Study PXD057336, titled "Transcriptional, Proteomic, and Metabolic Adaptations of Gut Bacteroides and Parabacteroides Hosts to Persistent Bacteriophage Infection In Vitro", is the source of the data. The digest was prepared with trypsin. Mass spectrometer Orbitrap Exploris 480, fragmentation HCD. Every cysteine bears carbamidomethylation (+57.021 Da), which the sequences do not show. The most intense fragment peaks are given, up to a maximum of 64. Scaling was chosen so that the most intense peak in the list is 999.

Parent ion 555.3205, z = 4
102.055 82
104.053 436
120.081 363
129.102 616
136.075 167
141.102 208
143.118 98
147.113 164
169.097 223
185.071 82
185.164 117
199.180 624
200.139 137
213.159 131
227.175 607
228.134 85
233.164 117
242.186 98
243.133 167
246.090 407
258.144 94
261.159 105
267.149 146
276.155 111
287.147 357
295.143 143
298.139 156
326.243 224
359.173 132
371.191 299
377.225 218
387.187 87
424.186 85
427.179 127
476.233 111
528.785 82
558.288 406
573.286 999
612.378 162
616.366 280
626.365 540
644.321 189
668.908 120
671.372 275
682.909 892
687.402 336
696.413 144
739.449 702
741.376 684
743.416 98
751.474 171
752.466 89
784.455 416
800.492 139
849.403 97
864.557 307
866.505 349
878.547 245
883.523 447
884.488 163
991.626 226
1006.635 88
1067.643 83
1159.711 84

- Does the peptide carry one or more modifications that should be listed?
  Negative.

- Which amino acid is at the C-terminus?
  The residue is lysine (K).

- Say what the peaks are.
  immonium E	102.055
immonium M	104.053
y(1)-H2O+	129.102
internal-PA-CO	141.102
y(1)+	147.113
internal-PA	169.097
internal-VL-CO	185.164
internal-NI-CO	200.139
internal-VL	213.159
internal-NI	228.134
internal-IK	242.186
b(2)+	246.090
y(2)-H2O+	258.144
y(2)+	276.155
y(5)++	287.147
internal-PAE	298.139
b(3)+	359.173
y(7)++	371.191
y(3)-H2O+	387.187
internal-PAEE	427.179
y(4)+	476.233
y(5)+	573.286
b(11)++	626.365
y(6)+	644.321
b(12)++	682.909
y(19)+++	696.413
b(13)++	739.449
y(7)+	741.376
y(16)++	866.505

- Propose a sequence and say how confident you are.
  1. MNIKPLADRVLILPAPAEEK 99%
Apparently also in the isolation window: LLVILPEANK (2+, m/z 555.35): b(2)+ 227.175, b(3)+ 326.243, y(5)+ 558.288, y(6)+ 671.372, y(7)+ 784.455, y(8)+ 883.523